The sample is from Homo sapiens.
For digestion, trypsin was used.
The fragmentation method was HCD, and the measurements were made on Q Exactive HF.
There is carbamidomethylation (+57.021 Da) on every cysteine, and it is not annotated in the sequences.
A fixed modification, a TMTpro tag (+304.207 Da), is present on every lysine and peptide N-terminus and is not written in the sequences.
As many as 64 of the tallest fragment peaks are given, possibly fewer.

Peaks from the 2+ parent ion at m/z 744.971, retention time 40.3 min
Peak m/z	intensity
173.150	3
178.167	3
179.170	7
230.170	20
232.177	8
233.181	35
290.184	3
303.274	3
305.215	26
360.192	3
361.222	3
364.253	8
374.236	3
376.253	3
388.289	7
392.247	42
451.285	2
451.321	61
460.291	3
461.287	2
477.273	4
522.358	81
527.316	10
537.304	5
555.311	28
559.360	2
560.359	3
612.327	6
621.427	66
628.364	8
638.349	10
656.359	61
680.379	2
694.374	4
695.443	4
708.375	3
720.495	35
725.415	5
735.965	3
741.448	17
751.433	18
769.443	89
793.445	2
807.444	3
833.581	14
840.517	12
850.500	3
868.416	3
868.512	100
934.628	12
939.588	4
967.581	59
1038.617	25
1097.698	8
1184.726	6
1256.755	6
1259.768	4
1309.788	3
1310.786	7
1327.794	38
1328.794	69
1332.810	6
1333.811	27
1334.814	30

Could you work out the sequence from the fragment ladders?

The 2+ precursor ion, m/z 744.971, has neutral mass 1487.927 Da.

y series from the C-terminal end, starting value H2O + H+ (19.018):
y1 451.321: +432.303 = K(+304.21)
y2 522.358: +71.037 = A
y3 621.427: +99.069 = V
y4 720.495: +99.068 = V
y5 833.581: +113.086 = L/I
y6 934.628: +101.047 = T
y7 1097.698: +163.070 = Y
Difference between MH+ and the last y ion: 391.24 = S with the terminal +304.21

For the b series, read from the N-terminus and start from a proton (1.007):
b1 392.247: +391.240 = S with the terminal +304.21
b2 555.311: +163.064 = Y
b3 656.359: +101.048 = T
b4 769.443: +113.084 = L/I
b5 868.512: +99.069 = V
b6 967.581: +99.069 = V
b7 1038.617: +71.036 = A
From the end of the b ladder to the whole peptide (MH+, less water): 432.31 = K(+304.21)

We match the spectrum to SYTLVVAK, calculated mass 1487.921 Da. Caveat: nothing in these steps tells L from I.

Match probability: 0.99
Fragment annotation: 451.321 = y1 +K, 522.358 = y2 +A, 621.427 = y3 +V, 720.495 = y4 +V, 833.581 = y5 +L, 934.628 = y6 +T, 1097.698 = y7 +Y, 392.247 = b1 +S, 555.311 = b2 +Y, 656.359 = b3 +T, 769.443 = b4 +L, 868.512 = b5 +V, 967.581 = b6 +V, 1038.617 = b7 +A, 537.304 = b2-H2O, 638.349 = b3-H2O, 751.433 = b4-H2O, 850.500 = b5-H2O, 364.253 = a1, 527.316 = a2, 628.364 = a3, 741.448 = a4, 840.517 = a5, 939.588 = a6, 735.965 = p-H2O++, 477.273 = int(YTLV), 305.215 = intact tag